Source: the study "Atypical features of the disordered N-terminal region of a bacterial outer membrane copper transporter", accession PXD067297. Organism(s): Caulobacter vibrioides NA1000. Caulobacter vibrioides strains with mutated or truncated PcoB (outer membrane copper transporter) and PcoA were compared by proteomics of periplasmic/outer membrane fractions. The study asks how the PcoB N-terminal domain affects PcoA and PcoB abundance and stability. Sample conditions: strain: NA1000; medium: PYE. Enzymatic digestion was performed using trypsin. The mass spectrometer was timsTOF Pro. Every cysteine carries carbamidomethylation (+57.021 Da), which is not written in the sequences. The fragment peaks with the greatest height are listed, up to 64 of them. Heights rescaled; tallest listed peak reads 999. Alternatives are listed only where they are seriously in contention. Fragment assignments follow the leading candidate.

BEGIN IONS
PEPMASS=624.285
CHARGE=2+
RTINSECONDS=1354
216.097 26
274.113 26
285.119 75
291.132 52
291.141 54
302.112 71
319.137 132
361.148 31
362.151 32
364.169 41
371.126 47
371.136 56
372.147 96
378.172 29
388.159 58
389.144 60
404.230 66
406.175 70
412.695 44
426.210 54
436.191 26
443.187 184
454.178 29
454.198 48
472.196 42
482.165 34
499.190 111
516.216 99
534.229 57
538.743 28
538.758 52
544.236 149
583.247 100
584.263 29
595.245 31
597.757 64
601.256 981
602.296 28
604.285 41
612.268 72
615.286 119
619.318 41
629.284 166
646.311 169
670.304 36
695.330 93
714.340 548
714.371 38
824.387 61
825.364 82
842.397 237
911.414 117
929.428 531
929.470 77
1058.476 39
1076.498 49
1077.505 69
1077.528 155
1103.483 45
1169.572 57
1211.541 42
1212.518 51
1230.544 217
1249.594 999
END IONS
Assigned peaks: y2 +HE = 285.119, y3 +S = 372.147, y4 +A = 443.187, y5 +T = 544.236, y6 +G = 601.256, y7 +L = 714.340, y8 +Q = 842.397, y9 +S = 929.428, y10 +F = 1076.498, y10 2+ = 538.758, b3 +GNF = 319.137, b4 +S = 406.175, b5 +Q = 534.229, y6-H2O = 583.247, y8-H2O = 824.387, y8-NH3 = 825.364, y8-H2O 2+ = 412.695, y9-H2O = 911.414, y10-H2O = 1058.476, b3-NH3 = 302.112, b4-H2O = 388.159, b4-NH3 = 389.144, b5-H2O = 516.216, a3 = 291.141, precursor-H2O 2+ = 615.286, int SQ = 216.097
Best match: GNFSQLGTASHE
Certainty: 0.99
Close rivals: none in contention
PTMs: none; Formula: C52H78N16O20; Matched intensity: 56%; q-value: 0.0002; Protein match: M61 glycyl aminopeptidase (CCNA_02622, A0A0H3CCL1); Position in protein: 288-299; Species: Caulobacter vibrioides